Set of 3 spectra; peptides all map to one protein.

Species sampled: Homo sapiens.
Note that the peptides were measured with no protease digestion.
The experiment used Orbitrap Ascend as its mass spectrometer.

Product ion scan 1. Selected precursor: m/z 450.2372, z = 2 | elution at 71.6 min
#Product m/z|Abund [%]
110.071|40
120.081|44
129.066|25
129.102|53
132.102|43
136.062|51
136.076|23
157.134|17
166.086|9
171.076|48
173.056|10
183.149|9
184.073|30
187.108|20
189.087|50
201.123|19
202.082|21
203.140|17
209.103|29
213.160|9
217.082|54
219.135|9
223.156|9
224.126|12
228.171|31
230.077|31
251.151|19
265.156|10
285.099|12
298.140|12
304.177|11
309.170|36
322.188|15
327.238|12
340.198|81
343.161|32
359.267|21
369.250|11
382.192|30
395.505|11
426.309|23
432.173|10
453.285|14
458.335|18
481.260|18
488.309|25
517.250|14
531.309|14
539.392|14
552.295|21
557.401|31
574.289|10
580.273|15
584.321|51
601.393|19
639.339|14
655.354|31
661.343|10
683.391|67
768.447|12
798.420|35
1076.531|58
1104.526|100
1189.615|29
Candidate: TDVMLHAL
Match confidence: 99%
Labelled peaks:
m/z 132.102: y1
m/z 203.140: y2
m/z 340.198: y3
m/z 453.285: y4
m/z 584.321: y5
m/z 683.391: y6
m/z 798.420: y7
m/z 217.082: b2
m/z 322.188: y3-H2O
m/z 298.140: b3-H2O
m/z 189.087: a2
m/z 382.192: internal MLH
m/z 481.260: internal VMLH
m/z 110.071: H immonium
Apparently also in the isolation window: NDIVVKVL, charge 2, m/z 450.28; its peaks: b2 230.077, b3 343.161, y3 359.267, y4 458.335, y5 557.401

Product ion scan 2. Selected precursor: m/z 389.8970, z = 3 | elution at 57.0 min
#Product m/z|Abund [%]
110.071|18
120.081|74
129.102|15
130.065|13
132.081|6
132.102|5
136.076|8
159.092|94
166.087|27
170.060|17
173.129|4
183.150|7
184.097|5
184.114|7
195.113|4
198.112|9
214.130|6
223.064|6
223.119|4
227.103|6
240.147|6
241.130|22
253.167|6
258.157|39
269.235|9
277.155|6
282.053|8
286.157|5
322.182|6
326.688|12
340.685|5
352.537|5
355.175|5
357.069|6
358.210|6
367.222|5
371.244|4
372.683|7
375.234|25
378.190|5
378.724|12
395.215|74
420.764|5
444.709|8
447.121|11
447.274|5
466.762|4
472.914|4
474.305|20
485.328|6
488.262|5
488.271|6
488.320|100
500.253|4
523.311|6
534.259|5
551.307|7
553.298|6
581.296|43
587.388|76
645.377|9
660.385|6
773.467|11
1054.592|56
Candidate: TRHWVIRSL
Match confidence: 99%
Labelled peaks:
m/z 132.102: y1
m/z 375.234: y3
m/z 488.320: y4
m/z 587.388: y5
m/z 773.467: y6
m/z 258.157: b2
m/z 395.215: b3
m/z 198.112: b3(2+)
m/z 581.296: b4
m/z 340.685: b5(2+)
m/z 358.210: y3-NH3
m/z 378.724: y6-NH3(2+)
m/z 240.147: b2-H2O
m/z 241.130: b2-NH3
m/z 378.190: b3-NH3
m/z 466.762: b7-NH3(2+)
m/z 367.222: a3
m/z 553.298: a4
m/z 286.157: internal WV
m/z 110.071: H immonium
m/z 159.092: W immonium

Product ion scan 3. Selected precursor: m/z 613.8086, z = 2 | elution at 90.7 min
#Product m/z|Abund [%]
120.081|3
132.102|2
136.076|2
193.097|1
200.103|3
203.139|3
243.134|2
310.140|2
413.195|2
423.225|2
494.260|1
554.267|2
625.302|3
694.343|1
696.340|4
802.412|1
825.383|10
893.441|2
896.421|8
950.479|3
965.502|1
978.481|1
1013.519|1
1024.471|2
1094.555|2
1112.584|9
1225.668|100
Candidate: MPPDIAAEAQAL
Match confidence: 99%
Labelled peaks:
m/z 132.102: y1
m/z 203.139: y2
m/z 554.267: b5
m/z 625.302: b6
m/z 696.340: b7
m/z 825.383: b8
m/z 896.421: b9
m/z 1024.471: b10
m/z 310.140: internal PPD
m/z 423.225: internal PPDI
m/z 494.260: internal PPDIA

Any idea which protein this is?
E3 ubiquitin-protein ligase HUWE1 (HUWE1, Q7Z6Z7).